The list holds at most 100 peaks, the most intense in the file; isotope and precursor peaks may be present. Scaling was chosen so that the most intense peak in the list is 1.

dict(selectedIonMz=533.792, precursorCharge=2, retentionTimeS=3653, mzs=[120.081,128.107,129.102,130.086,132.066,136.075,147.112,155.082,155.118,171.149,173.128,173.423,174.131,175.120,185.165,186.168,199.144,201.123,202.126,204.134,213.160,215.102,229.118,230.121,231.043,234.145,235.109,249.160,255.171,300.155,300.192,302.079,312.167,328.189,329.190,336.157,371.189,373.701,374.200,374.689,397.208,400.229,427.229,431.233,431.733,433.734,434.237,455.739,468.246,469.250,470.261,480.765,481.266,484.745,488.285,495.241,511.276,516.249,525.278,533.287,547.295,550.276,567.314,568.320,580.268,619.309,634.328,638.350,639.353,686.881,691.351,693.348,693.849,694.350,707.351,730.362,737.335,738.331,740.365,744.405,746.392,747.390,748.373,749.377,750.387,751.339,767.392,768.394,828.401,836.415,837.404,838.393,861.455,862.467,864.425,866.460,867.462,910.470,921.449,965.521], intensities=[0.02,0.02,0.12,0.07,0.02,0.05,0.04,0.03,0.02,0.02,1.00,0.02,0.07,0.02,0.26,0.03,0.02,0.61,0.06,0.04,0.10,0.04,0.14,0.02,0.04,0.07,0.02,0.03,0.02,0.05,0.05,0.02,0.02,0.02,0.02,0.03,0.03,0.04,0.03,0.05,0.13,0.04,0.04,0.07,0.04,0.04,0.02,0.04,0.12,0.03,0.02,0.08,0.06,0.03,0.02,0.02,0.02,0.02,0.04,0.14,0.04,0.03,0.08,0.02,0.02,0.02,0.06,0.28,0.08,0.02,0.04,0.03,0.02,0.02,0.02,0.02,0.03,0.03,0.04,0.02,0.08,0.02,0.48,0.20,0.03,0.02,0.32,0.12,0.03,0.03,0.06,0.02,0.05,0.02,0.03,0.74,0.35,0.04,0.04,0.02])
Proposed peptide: TVVEAVAYSK (secure)
Mods: none
Calculated monoisotopic mass: 1065.5706 Da
Share of listed intensity explained: 60%
Bond coverage: 9 of 9
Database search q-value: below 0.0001
Observed mass: 1065.569 Da
Stretches of unproven order: none
Ion assignments:
- 129.102: y1-H2O+
- 130.086: y1-NH3+
- 136.075: immonium Y
- 147.112: y1+
- 171.149: int(VV-CO)
- 173.128: a2+
- 174.131: a2+ 13C
- 199.144: int(VV)
- 201.123: b2+
- 202.126: b2+ 13C
- 229.118: int(VE)
- 230.121: int(VE) 13C
- 234.145: y2+
- 235.109: int(AY)
- 300.155: int(VEA)
- 300.192: b3+
- 371.189: int(EAVA)
- 397.208: y3+
- 433.734: y8++
- 434.237: y8++ 13C
- 468.246: y4+
- 469.250: y4+ 13C
- 525.278: precursor-NH3++
- 567.314: y5+
- 568.320: y5+ 13C
- 638.350: y6+
- 639.353: y6+ 13C
- 767.392: y7+
- 768.394: y7+ 13C
- 866.460: y8+
- 867.462: y8+ 13C
- 965.521: y9+

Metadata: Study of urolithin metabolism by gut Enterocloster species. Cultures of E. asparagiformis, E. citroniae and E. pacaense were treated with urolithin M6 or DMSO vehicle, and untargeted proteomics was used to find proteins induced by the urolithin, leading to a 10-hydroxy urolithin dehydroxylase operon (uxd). Conditions of this sample: material: cell lysate; treatment: vehicle (DMSO); time: 4 h. The proteins underwent trypsin digestion. For these measurements the instrument was Orbitrap Fusion.